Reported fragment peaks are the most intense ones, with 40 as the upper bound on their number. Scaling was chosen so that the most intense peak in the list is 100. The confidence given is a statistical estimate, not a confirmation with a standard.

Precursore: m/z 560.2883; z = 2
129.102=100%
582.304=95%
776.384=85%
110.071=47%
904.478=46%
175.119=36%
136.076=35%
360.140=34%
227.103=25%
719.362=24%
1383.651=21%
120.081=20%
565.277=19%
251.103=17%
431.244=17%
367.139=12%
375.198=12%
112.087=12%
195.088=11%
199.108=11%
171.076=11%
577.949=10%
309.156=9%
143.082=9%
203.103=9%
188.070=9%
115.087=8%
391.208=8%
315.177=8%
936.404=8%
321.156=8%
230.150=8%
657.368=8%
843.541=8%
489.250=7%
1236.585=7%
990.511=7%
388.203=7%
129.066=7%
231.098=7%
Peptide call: NTKGHPFYR [0.99]
Mods: none
Formula: C51H74N16O13
Monoisotopic mass: 1118.5621 Da
Mass error: -0.1 ppm
Explained intensity: 53%
Backbone bonds with an ion: 5 of 8
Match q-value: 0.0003
From protein: 3 beta-hydroxysteroid dehydrogenase type 7 (HSD3B7, Q9H2F3)
Annotation: 110.071 (Imm-H) | 112.087 (Imm-R-NH3) | 120.081 (Imm-F) | 136.076 (Imm-Y) | 175.119 (y1+) | 195.088 (internal-GH) | 230.150 (internal-TK) | 321.156 (y2-NH3+) | 565.277 (y4-NH3+) | 582.304 (y4+) | 719.362 (y5+) | 776.384 (y6+) | 904.478 (y7+)

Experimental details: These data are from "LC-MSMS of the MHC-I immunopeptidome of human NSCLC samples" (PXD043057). Sample species: Homo sapiens. Experimental condition: material: lung tumor tissue; clinical group: non-small cell lung carcinoma; extract: MHC class I immunoprecipitation (W6/32), eluted peptides. Take into account that no protease digestion was applied to these peptides. Measurements were performed with orbitrap as the instrument.